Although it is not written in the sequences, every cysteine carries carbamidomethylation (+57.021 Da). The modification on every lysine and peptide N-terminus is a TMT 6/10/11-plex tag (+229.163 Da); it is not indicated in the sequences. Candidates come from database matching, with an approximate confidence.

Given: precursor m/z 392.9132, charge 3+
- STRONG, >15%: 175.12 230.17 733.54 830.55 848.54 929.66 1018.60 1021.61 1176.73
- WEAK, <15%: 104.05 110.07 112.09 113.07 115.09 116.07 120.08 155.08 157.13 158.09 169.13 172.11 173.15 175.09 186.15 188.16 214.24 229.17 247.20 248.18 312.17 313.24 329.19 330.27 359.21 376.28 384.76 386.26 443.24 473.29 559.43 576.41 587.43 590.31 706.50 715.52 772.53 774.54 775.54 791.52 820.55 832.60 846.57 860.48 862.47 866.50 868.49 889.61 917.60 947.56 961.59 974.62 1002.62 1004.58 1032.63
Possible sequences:
  KFGGPGR: 99%
Modifications: only the fixed ones
Molecular formula: C48[13C]8H91N13[15N]2O12
Error: -0.3 ppm
Intensity explained: 43%
Backbone bonds with an ion: 5 of 6
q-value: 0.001
Order taken from the database: P5-G6
Annotated peaks:
230.17,cleaved tag
1176.73,parent
848.54,b4
175.12,y1
820.55,a4
559.43,a1
120.08,imm F
590.31,y6
791.52,b3
158.09,y1-NH3
443.24,y5
112.09,imm R-NH3
312.17,y3-NH3
587.43,b1
974.62,a6
706.50,a2
1002.62,b6
329.19,y3

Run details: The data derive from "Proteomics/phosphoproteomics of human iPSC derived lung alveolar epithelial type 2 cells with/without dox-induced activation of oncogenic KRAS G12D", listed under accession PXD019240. Taxonomy: Homo sapiens. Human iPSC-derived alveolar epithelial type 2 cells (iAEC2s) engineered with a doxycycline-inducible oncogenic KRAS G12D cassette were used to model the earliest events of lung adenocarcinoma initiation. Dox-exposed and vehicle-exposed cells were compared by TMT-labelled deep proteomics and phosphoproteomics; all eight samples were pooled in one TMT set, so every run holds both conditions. Sample conditions: strain: iPSC line with NKX2-1 GFP and SFTPC tdTomato reporters; material: iPSC-derived alveolar epithelial type 2 cells; genotype: doxycycline-inducible KRAS G12D in AAVS1; extract: whole proteome; tmt mix: doxycycline vs vehicle. enzyme=trypsin. The data come from Q Exactive HF-X. Multiply charged fragments may be listed at their singly charged m/z, since the data were charge-deconvoluted.